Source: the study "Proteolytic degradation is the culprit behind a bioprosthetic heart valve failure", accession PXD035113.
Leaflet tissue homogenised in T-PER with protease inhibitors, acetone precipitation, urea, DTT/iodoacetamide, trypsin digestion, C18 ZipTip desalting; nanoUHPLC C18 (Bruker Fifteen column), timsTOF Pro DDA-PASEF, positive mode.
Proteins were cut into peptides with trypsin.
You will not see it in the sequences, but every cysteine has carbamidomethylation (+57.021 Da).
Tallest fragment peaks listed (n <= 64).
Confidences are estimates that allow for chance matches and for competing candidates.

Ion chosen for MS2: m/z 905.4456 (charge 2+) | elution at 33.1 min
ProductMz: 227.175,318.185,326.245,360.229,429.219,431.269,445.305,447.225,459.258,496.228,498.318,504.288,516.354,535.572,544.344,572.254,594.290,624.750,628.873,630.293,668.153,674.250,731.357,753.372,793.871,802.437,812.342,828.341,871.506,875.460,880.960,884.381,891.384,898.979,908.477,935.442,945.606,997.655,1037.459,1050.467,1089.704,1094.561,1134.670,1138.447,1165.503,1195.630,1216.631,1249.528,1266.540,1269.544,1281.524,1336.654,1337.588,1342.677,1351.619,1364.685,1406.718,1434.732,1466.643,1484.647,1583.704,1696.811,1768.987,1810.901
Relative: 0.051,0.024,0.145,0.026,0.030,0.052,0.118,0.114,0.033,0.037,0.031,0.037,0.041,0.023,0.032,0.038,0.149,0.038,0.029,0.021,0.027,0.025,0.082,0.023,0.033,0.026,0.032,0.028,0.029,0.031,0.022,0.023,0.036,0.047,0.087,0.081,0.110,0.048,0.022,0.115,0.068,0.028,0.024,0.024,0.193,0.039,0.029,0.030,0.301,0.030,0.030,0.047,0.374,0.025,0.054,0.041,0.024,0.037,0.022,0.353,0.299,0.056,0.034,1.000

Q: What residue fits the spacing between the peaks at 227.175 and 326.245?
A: Gap 99.070: valine (V), residue mass 99.068.

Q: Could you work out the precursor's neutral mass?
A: 1808.877 Da, i.e. (m/z − 1.00728) × 2.

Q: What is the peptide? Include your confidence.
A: LLVFATDDGFHFAGDGK 99%

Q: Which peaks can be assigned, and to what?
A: y13 = 1337.588, y14 = 1484.647, y12 = 1266.540, y15 = 1583.704, y11 = 1165.503, y6 = 594.290, b3 = 326.245, y10 = 1050.467, y5 = 447.225, y7 = 731.357, y9 = 935.442, y16 = 1696.811, internal LVFA = 431.269, b2 = 227.175, a5 = 516.354, b13 = 1434.732, b5 = 544.344, b8 = 875.460, y12-NH3 = 1249.528, internal LVF = 360.229, internal VFA = 318.185, a13 = 1406.718, y14-H2O = 1466.643

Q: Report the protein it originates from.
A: Integrin beta-2 (ITGB2, P05107), residues 258 to 274.

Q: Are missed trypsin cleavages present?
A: Zero missed sites.

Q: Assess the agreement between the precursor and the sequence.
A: The calculated m/z comes out at 905.4440, for an error of +1.8 ppm.